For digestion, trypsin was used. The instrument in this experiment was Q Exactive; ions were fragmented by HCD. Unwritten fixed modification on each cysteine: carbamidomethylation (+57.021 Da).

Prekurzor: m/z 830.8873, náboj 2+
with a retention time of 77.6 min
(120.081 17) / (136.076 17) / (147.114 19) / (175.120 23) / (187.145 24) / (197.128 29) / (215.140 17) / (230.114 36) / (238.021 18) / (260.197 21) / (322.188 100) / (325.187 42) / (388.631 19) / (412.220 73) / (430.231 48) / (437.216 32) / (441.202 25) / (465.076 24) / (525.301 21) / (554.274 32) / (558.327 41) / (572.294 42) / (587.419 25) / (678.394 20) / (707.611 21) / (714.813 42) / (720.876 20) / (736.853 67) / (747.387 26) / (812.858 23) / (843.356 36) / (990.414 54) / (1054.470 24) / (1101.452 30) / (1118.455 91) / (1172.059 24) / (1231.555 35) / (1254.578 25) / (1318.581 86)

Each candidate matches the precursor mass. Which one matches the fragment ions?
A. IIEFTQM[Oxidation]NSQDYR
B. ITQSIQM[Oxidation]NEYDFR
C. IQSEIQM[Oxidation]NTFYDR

Option B.

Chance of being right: 99%
Peak labels:
* 175.120 = y1
* 322.188 = y2
* 437.216 = y3
* 843.356 = y6
* 990.414 = y7
* 1118.455 = y8
* 1231.555 = y9
* 1318.581 = y10
* 215.140 = b2
* 430.231 = b4
* 1254.578 = y10-CH4SO
* 714.813 = y11-H2O++
* 197.128 = b2-H2O
* 325.187 = b3-H2O
* 412.220 = b4-H2O
* 525.301 = b5-H2O
* 187.145 = a2
* 230.114 = TQ internal
* 120.081 = imm(F)
* 136.076 = imm(Y)